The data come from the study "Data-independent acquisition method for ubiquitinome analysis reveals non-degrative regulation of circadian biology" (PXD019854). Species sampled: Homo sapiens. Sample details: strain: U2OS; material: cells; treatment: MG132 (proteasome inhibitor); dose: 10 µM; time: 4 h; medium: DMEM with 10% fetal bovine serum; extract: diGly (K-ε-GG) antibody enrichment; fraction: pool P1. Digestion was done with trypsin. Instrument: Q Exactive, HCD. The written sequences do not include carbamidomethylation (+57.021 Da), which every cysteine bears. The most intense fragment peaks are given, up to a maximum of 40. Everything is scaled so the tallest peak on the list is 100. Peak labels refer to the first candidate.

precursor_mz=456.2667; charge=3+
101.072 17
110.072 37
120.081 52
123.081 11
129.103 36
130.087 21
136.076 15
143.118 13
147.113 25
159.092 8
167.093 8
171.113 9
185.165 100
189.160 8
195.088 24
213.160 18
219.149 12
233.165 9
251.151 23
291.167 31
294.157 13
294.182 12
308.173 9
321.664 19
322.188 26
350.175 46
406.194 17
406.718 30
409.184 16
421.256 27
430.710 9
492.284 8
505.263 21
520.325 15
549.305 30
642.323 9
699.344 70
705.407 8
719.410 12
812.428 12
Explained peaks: 101.072 = imm Q, 110.072 = imm H, 120.081 = imm F, 129.103 = y1-H2O, 130.087 = y1-NH3, 147.113 = y1, 251.151 = b2, 294.182 = y2, 308.173 = int. HAV, 322.188 = b3, 421.256 = b4, 492.284 = y4, 520.325 = b5, 549.305 = y5, 705.407 = b7, 719.410 = y7
Peptide call: LHAVVQGLGPTFK
Confidence: very strong
Error: +1.0 ppm | Explained intensity: 40% | Backbone bonds with an ion: 10 of 12 | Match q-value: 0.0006 | From protein: BBSome complex member BBS1 (BBS1, Q8NFJ9) | Location: 488-500 | Organism: Homo sapiens | Measured neutral mass: 1365.778 Da